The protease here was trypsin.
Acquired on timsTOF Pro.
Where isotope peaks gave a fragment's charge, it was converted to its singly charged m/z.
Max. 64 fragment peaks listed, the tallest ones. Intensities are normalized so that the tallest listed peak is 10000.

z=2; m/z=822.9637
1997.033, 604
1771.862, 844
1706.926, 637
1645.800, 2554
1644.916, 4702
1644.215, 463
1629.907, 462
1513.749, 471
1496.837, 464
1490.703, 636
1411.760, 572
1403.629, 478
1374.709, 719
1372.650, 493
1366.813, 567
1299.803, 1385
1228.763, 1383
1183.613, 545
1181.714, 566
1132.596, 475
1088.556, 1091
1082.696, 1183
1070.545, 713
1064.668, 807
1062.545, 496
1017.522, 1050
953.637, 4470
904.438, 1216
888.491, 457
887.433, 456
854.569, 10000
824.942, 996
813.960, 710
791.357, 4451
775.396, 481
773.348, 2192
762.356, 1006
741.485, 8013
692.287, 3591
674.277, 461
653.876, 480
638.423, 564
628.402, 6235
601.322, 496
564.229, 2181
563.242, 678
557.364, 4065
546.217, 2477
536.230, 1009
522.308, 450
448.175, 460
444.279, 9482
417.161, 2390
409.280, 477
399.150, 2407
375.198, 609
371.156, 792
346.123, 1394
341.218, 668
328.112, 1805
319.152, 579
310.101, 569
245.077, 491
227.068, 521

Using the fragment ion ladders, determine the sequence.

In neutral form, the 2+ precursor at m/z 822.9637 has a mass of 1643.913 Da.

Beginning at water plus a proton (19.018), read the y ions from the C-terminus:
y 444.279: +425.261 = a gap, left open
y 557.364: +113.085 = L/I
y 628.402: +71.038 = A
y 741.485: +113.083 = L/I
y 854.569: +113.084 = L/I
y 953.637: +99.068 = V
y 1228.763: +275.126 = possibly F + Q, or K + M(+15.99) (order not shown)
y 1299.803: +71.040 = A
How far from the last y ion to MH+? 345.12 = a gap, left open

Starting from a proton (1.007), the b series reads from the N-terminus:
b2 245.077: +244.070 = possibly D + E, or M(+15.99) + P (order not shown)
b3 346.123: +101.046 = T
b4 417.161: +71.038 = A
b5 564.229: +147.068 = F
b6 692.287: +128.058 = Q
b7 791.357: +99.070 = V
b8 904.438: +113.081 = L/I
b9 1017.522: +113.084 = L/I
b10 1088.556: +71.034 = A

Sequence with mass gaps: (244.070 Da)TAFQVLLAL(425.261 Da). Read L as L or I.

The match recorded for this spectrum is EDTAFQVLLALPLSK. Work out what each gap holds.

Gap 244.070 -> ED (244.070)
Gap 425.261 -> PLSK (425.264)
Peptide mass: 1643.913 Da (calculated).

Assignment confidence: 0.99
Matched peaks:
227.068	b2-H2O
245.077	b2
328.112	b3-H2O
341.218	internal QVL
346.123	b3
399.150	b4-H2O
417.161	b4
444.279	y4
536.230	a5
546.217	b5-H2O
557.364	y5
564.229	b5
628.402	y6
674.277	b6-H2O
692.287	b6
741.485	y7
773.348	b7-H2O
791.357	b7
813.960	prec-H2O(2+)
854.569	y8
904.438	b8
953.637	y9
1017.522	b9
1064.668	y10-NH3
1070.545	b10-H2O
1088.556	b10
1228.763	y11
1299.803	y12
1644.916	prec